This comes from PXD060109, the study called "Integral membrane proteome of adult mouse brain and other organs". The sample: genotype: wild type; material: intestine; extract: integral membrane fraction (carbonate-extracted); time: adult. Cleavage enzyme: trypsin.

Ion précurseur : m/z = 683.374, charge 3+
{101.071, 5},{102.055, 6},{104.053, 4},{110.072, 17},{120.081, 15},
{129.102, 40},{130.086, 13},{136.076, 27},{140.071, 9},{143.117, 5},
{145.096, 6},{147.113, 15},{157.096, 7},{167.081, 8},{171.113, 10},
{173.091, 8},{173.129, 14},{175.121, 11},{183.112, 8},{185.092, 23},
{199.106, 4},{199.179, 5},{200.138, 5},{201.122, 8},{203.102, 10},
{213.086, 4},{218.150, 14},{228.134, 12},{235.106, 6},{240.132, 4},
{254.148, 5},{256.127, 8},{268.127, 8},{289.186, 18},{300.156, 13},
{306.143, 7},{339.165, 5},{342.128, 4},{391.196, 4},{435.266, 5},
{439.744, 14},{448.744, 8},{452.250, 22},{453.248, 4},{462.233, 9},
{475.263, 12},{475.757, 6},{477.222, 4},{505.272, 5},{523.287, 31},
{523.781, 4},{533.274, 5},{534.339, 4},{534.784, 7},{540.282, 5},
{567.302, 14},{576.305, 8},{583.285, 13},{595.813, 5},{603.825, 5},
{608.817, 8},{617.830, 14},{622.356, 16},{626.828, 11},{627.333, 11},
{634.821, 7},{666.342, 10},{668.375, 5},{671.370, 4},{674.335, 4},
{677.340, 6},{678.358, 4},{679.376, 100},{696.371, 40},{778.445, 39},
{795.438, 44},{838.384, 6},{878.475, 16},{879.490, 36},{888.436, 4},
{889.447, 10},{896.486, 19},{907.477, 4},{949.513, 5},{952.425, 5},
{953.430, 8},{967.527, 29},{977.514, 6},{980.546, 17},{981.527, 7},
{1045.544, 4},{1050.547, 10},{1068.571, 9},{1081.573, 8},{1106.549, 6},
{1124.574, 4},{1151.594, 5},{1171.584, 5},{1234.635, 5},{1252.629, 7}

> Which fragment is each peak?
ion	m/z
y1+ +K	147.113
y2+ +A	218.150
y3+ +A	289.186
y3++	145.096
y4+ +Y	452.250
y5+ +A	523.287
y6+ +V	622.356
y7+ +G	679.376
y8+ +V	778.445
y9+ +T	879.490
y10+ +T	980.546
y11+ +T	1081.573
y13++ +TA	627.333
b5+	583.285
b6+ +L	696.371
b7+ +V	795.438
b8+ +T	896.486
b8++	448.744
b9+ +A	967.527
b10+ +T	1068.571
b10++	534.784
y1-H2O+	129.102
y1-NH3+	130.086
y2-H2O+	200.138
y2-NH3+	201.122
b6-H2O+	678.358
b8-H2O+	878.475
b8-H2O++	439.744
b9-H2O+	949.513
b9-H2O++	475.263
b9-NH3++	475.757
b10-H2O+	1050.547
b11-H2O+	1151.594
b11-H2O++	576.305
b12-H2O++	626.828
b18-NH3++	907.477
a6+	668.375
VA-CO internal	143.117
VG internal	157.096
VA internal	171.113
TA internal	173.091
TT-H2O internal	185.092
TT internal	203.102
GVA internal	228.134
FS internal	235.106
AYA internal	306.143
GVAY internal	391.196
imm(F)	120.081
imm(Y)	136.076

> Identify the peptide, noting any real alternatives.
KGFSYLVTATTTVGVAYAAK
Match probability: 99%

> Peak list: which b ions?
b5, b6, b7, b8, b9 and b10.

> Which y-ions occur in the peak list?
y1, y2, y3, y4, y5, y6, y7, y8, y9, y10, y11 and y13.